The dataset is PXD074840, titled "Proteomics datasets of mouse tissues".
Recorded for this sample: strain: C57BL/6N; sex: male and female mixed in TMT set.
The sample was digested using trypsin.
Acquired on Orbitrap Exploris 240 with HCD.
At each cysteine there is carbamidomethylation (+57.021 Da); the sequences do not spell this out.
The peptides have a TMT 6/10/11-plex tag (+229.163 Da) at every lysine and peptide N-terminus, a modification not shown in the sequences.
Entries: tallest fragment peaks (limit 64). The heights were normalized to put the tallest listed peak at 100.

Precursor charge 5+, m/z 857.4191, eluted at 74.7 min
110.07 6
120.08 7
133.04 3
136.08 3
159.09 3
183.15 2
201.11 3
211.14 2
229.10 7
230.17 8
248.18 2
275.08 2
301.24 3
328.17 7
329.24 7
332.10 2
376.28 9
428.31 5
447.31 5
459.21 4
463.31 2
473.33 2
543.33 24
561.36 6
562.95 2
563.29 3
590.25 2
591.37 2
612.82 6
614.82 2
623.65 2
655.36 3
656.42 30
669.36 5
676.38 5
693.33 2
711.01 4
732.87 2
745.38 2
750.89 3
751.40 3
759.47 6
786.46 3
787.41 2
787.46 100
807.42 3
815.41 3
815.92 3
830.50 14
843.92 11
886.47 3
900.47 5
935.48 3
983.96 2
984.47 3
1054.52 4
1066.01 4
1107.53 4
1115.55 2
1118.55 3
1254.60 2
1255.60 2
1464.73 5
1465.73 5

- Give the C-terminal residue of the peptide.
  That is lysine (K).

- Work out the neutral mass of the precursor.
  4282.059 Da, which is the difference m/z − 1.00728 multiplied by 5.

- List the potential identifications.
  AFITHSGSHGIYEGICNGVPMVMMPLFGDQMDNAK, 99%

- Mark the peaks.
  110.07 imm H, 120.08 imm F, 133.04 imm C(cam), 136.08 imm Y, 230.17 tag ion, 328.17 VPM internal, 332.10 CNG internal, 376.28 y1, 447.31 y2, 459.21 PMVM internal, 561.36 b3, 562.95 b14+++, 563.29 b14+++ isotope, 590.25 PMVMM internal, 612.82 b10++, 669.36 b11++, 676.38 y4, 711.01 b18+++, 732.87 y11++, 750.89 b12++, 751.40 b12++ isotope, 807.42 y5, 815.41 b13++, 815.92 b13++ isotope, 843.92 b14++, 900.47 b15++, 935.48 y6, 1066.01 b18++, 1107.53 y8, 1115.55 b19++, 1254.60 y9, 1255.60 y9 isotope, 1464.73 y11, 1465.73 y11 isotope